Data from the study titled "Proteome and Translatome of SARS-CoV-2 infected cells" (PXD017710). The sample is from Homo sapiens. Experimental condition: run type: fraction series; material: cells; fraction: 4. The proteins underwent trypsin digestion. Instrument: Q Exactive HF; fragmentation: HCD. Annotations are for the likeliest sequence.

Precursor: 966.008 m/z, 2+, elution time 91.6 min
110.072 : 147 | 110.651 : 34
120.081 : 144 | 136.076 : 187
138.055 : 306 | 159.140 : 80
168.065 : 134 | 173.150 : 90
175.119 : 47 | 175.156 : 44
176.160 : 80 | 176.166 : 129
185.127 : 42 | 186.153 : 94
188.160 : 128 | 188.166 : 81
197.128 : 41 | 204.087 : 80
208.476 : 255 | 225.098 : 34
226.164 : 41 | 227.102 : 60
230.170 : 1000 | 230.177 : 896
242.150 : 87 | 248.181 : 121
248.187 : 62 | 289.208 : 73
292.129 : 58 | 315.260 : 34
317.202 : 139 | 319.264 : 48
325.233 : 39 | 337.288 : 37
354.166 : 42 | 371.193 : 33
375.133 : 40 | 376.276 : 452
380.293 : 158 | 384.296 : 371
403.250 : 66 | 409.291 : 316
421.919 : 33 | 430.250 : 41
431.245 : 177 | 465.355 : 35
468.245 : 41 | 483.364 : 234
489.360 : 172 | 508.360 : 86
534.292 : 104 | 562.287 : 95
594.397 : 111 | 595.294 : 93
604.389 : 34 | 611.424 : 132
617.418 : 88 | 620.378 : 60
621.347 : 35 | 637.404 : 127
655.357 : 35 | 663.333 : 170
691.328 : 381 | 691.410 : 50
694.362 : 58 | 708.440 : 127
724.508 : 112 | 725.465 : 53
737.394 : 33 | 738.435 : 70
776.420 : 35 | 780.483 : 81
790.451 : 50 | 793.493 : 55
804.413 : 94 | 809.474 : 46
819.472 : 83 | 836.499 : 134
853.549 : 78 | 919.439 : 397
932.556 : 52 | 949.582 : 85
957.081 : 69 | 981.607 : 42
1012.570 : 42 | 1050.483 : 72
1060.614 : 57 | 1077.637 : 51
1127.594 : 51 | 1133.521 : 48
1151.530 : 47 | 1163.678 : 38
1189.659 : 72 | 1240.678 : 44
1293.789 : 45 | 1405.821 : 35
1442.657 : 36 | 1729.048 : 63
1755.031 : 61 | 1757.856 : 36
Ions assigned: 376.276 y1 +K(tmt); 489.360 y2 +L; 617.418 y3 +Q; 780.483 y4 +Y; 1012.570 y6 +MT; 1127.594 y7 +D; 1240.678 y8 +I; 317.202 b1 +(tmt)-S; 431.245 b2 +N; 562.287 b3 +M; 691.328 b4 +E; 804.413 b5 +I; 919.439 b6 +D; 1050.483 b7 +M; 1151.530 b8 +T; 1442.657 b10 +YQ; 1133.521 b8-H2O; 289.208 a1; 403.250 a2; 534.292 a3; 663.333 a4; 776.420 a5; 375.133 NME internal; 136.076 imm. Y; 230.170 tag ion
Best match: (tmt)-SNMEIDMTYQLK(tmt) (very high)
Formula: C78[13C]8H141N17[15N]2O26S2 | Calculated monoisotopic mass: 1929.9946 Da | Protein: Rho-associated protein kinase 2 (ROCK2, O75116) | Location: 684-695 | Protein's organism: Homo sapiens | Precursor neutral mass: 1930.001 Da